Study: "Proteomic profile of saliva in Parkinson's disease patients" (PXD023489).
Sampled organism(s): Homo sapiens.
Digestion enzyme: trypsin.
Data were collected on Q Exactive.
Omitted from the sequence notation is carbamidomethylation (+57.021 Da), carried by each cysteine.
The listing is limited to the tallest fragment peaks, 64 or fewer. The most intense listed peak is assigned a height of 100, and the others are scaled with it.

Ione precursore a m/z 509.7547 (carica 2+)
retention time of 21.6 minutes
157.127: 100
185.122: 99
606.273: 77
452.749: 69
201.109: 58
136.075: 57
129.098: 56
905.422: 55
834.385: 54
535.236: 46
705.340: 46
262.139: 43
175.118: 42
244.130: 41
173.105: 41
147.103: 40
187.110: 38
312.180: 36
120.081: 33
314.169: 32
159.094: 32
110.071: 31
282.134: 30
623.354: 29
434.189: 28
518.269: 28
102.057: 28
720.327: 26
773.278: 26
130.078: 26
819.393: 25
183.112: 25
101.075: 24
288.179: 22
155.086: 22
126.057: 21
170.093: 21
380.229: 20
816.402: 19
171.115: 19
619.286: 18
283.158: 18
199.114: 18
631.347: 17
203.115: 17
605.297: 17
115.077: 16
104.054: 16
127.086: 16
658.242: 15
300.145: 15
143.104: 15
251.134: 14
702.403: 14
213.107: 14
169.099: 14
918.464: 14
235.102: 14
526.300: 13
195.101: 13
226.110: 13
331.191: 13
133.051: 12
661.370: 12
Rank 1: LAEVATGDDK
Probability correct: 99%
Other contenders: -
Modified residues: none
Chemical formula: C42H71N11O18
Share of listed intensity explained: 22%
Backbone bonds with an ion: 7 of 9
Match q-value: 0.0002
Protein: 14-3-3 protein sigma (SFN, P31947)
Taxon: Homo sapiens
Neutral mass: 1017.495 Da
Peptide ends: one end was not made by the enzyme
Peak labels: 244.13 (y2-H2O), 262.14 (y2), 314.17 (b3), 434.19 (y4), 535.24 (y5), 606.27 (y6), 705.34 (y7), 834.39 (y8), 905.42 (y9)